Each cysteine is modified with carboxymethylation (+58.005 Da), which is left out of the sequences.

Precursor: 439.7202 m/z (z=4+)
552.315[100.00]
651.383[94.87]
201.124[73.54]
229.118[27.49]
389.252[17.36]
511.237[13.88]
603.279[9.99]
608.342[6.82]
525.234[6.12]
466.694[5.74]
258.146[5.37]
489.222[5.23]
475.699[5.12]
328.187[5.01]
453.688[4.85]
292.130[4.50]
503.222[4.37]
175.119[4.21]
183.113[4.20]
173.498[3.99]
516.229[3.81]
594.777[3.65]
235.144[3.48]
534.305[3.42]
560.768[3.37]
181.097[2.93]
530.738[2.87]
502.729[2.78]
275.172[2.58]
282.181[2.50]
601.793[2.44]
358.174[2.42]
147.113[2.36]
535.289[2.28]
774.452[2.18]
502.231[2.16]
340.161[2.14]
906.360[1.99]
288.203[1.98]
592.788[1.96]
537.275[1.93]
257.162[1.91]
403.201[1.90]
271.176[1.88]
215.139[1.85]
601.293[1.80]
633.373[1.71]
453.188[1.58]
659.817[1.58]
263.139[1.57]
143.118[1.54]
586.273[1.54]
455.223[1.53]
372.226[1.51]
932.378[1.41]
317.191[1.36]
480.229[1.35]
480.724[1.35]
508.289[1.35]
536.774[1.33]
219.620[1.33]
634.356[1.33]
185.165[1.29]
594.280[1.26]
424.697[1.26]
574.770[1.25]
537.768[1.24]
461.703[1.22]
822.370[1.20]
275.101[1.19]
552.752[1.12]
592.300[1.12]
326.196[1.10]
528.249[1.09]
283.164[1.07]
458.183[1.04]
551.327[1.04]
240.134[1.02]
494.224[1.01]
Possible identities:
- NKDPLNETVVGLYQK, carrying a calcium ion in place of two protons (+37.947 Da) at an undetermined site (tentative)
Measured neutral mass: 1754.852 Da
Interpreted peaks:
ion	m/z
b11^2+	603.279
y5	608.342
b9^2+	525.234
b8-H2O^2+	466.694
y2-NH3	258.146
b8^2+	475.699
b9-H2O^2+	516.229
y10^2+	594.777
y2	275.172
b3	358.174
y1	147.113
b3-H2O	340.161
y2-H2O	257.162
b12^2+	659.817
y10-NH3^2+	586.273
b4	455.223
b8-H2O	932.378
y3^2+	219.620
b11-H2O^2+	594.280
b10^2+	574.770
y9^2+	537.768
y4	551.327

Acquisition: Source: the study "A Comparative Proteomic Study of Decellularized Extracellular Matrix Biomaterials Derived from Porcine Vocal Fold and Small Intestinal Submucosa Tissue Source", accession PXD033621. Species of origin: Sus scrofa. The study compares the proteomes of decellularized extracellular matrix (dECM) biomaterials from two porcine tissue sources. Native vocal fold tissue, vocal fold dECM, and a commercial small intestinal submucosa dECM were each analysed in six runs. The sample: material: vocal fold; treatment: native (not decellularized). Proteins were cut into peptides with trypsin. The mass spectrometer used for acquisition was Orbitrap Fusion.